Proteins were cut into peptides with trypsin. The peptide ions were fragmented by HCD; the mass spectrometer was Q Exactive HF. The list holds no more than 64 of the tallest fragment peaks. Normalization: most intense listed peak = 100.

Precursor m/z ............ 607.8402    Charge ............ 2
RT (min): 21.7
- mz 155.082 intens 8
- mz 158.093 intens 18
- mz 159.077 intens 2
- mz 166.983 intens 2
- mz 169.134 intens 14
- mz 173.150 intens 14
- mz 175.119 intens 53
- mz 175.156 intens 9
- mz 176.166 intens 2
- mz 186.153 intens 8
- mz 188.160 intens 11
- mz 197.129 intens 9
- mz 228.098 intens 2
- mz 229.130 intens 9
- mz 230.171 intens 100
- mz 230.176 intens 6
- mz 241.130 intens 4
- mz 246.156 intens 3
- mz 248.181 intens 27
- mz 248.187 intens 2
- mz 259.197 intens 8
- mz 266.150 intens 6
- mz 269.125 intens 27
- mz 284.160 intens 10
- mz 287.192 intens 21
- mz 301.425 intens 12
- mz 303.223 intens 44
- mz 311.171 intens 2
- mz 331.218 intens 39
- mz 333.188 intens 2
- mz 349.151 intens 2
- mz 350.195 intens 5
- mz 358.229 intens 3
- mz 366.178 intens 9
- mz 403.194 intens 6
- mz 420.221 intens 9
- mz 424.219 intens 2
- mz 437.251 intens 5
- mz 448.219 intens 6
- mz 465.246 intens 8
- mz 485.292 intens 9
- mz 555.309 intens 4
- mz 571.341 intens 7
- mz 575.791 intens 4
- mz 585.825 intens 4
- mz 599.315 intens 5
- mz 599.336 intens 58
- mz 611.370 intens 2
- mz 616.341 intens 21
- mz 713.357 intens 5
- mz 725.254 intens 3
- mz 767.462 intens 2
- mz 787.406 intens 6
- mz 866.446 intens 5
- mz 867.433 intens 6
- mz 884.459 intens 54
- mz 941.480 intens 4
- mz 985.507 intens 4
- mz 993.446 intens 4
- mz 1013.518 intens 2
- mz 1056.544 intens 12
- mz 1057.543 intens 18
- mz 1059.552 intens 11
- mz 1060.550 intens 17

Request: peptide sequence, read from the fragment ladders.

The neutral mass calculated from the precursor m/z 607.8402 and charge 2+ is 1213.666 Da.

Reading from the C-terminal end, the y series starts at water plus a proton (19.018):
y1 175.119: +156.101 = R
y2 246.156: +71.037 = A
y3 333.188: +87.032 = S
y4 420.221: +87.033 = S
y6 616.341: +196.120 = a gap that fits P + V (order open)
y8 787.406: +171.065 = a gap that fits G + N (order open)
y9 884.459: +97.053 = P
The whole peptide (MH+) lies 330.21 above the last y ion, matching T with the terminal +229.16

b ladder (N-terminus first), start = proton (1.007):
b1 331.218: +330.211 = T with the terminal +229.16
b3 485.292: +154.074 = a gap that fits G + P (order open)
b4 599.336: +114.044 = N

From b 485.292, y 787.406 and the neutral mass: 57.02 = G

The steps fix (tmt)-TPGN[196.120 Da]SSAR, where a mass stands for residues that they leave open.

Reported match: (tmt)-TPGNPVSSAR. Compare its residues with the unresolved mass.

Gap 196.120 -> PV (196.121)
Whole peptide: calculated 1213.662 Da, measured 1213.666.

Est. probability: 0.99
Peak identities:
155.082,int. PG
158.093,y1-NH3
159.077,int. SA
169.134,int. PV-CO
175.119,y1
197.129,int. PV
229.130,y2-NH3
230.171,intact tag
246.156,y2
266.150,int. PVS-H2O
269.125,int. PGN
284.160,int. PVS
303.223,a1
311.171,int. NPV
331.218,b1
333.188,y3
366.178,int. PGNP
403.194,y4-NH3
420.221,y4
465.246,int. PGNPV
485.292,b3
571.341,a4
599.336,b4
616.341,y6
713.357,y7-NH3
787.406,y8
866.446,y9-H2O
867.433,y9-NH3
884.459,y9